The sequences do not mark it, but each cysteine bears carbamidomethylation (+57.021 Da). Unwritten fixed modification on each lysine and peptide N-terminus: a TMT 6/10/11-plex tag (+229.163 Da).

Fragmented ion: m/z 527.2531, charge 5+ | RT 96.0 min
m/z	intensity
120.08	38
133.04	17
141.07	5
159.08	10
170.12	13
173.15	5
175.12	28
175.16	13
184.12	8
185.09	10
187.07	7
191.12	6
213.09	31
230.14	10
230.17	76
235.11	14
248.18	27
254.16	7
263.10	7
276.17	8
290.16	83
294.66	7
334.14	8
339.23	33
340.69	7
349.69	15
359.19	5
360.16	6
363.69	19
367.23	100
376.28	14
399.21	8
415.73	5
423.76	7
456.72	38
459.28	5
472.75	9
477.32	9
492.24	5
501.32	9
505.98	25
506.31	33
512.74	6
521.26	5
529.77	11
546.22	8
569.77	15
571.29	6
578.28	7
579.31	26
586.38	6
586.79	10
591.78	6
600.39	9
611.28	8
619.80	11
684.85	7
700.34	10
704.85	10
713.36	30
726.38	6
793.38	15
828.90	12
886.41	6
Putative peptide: HPDFADACGLM[+15.9949]NNNIEEQRR
Posterior probability: 90%
Monoisotopic mass: 2631.2121 Da; Precursor mass error: +6.5 ppm; Bond coverage: 14 of 19; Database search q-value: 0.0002; Protein: Dynamin-1-like protein (DNM1L, O00429); Protein positions: 498-517
Peak annotations: y1 +R at 175.12, y3 +QR at 459.28, y3++ at 230.14, y4++ +E at 294.66, y5++ +E at 359.19, y6++ +I at 415.73, y7++ +N at 472.75, y8++ +N at 529.77, y9++ +N at 586.79, b1 +H at 367.23, b1++ at 184.12, b3 +PD at 579.31, b3++ at 290.16, b4 +F at 726.38, b4++ at 363.69, b5++ +A at 399.21, b6++ +D at 456.72, b7++ +A at 492.24, y4-NH3 at 571.29, y5-NH3 at 700.34, y8-NH3++ at 521.26, y9-NH3++ at 578.28, a1 at 339.23, internal-AD-CO at 159.08, internal-PD-CO at 185.09, internal-AD at 187.07, internal-PD at 213.09, internal-DF-CO at 235.11, internal-DF at 263.10, internal-DFA at 334.14, internal-PDF at 360.16, internal-PDFAD at 546.22, immonium F at 120.08, immonium C(cam) at 133.04, tag ion at 230.17

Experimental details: The sample comes from Homo sapiens. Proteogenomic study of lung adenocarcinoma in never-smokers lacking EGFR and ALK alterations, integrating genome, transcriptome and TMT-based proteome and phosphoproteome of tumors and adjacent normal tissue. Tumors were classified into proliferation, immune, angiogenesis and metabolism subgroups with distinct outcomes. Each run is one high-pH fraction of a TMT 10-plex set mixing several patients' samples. Sample details: material: lung tissue; clinical group: never-smoker lung adenocarcinoma without EGFR or ALK alteration; extract: tryptic peptides, high-pH reversed-phase fraction, global proteome; fraction: 1. The peptides result from digestion with trypsin. Acquired on Q Exactive with HCD.